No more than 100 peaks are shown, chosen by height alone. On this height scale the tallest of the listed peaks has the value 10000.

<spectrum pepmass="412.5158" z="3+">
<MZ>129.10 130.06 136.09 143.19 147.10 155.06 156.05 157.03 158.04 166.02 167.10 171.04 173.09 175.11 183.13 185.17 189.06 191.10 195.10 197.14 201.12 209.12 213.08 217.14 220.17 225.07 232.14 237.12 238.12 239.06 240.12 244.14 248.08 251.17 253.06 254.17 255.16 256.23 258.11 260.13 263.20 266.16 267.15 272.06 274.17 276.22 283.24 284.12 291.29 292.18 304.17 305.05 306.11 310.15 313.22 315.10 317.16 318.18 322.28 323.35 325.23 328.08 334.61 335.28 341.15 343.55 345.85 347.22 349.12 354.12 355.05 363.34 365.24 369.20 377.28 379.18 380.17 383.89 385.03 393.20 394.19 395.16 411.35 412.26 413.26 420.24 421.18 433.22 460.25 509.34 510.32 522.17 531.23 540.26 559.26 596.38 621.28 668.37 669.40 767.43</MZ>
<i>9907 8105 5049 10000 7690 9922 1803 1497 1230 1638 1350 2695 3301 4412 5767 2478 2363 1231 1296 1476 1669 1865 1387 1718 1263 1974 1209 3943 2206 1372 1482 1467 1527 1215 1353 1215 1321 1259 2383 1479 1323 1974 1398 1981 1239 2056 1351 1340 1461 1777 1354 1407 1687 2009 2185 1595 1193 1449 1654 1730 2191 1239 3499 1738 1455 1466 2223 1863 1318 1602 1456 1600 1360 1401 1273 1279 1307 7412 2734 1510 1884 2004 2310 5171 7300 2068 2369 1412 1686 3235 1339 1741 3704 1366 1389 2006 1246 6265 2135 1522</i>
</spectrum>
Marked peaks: y1+ +K (147.10), y2+ +E (276.22), y3+ +A (347.22), y5++ +S[Phospho]D (315.10), y6++ +H (383.89), y7++ +V (433.22), b2+ +EA (201.12), b6++ (304.17), y1-H2O+ (129.10), a2+ (173.09)
Candidate peptides:
1. EAGIVHS[Phospho]DAEK	99%
Elemental formula: C48H79N14O22P; Monoisotopic mass: 1234.5231 Da; Precursor error: +2.0 ppm; Bond coverage: 7 of 10; Protein: Pinin (Pnn, O35691); Organism: Mus musculus; Neutral mass: 1234.526 Da

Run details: The sample is from Mus musculus. What were the spectra measured on? Orbitrap Fusion Lumos. Fragment tolerance: 0.5 m/z.